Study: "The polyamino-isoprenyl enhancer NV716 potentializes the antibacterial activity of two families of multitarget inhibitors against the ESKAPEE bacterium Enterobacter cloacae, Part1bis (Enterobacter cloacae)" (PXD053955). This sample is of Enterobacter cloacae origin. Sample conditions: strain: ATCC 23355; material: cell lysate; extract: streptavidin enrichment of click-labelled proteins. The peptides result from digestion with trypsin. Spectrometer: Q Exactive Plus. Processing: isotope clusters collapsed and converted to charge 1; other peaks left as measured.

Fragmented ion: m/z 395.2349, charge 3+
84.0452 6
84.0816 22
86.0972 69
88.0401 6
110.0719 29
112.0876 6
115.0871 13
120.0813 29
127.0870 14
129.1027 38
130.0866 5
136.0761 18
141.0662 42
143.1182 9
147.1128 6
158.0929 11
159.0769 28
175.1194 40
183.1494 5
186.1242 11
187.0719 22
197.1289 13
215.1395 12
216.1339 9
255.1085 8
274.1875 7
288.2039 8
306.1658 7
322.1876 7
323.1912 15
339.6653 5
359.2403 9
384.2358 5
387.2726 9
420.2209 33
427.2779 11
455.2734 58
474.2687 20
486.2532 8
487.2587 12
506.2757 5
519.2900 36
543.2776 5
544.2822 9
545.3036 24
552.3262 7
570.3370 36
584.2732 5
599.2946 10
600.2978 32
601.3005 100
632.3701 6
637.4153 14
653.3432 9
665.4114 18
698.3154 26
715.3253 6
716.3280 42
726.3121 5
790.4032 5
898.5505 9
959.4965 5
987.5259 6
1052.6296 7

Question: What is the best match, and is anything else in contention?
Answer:
1. RGVAAPIVGTSR (0.99)

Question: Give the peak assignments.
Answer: imm. L/I 86.10, imm. R-17 112.09, y(1)-17 158.09, y(1) 175.12, b(4) 384.24, y(4) 420.22, a(5) 427.28, b(5) 455.27, y(5) 519.29, b(6) 552.33, y(6) 632.37, a(7) 637.42, b(7) 665.41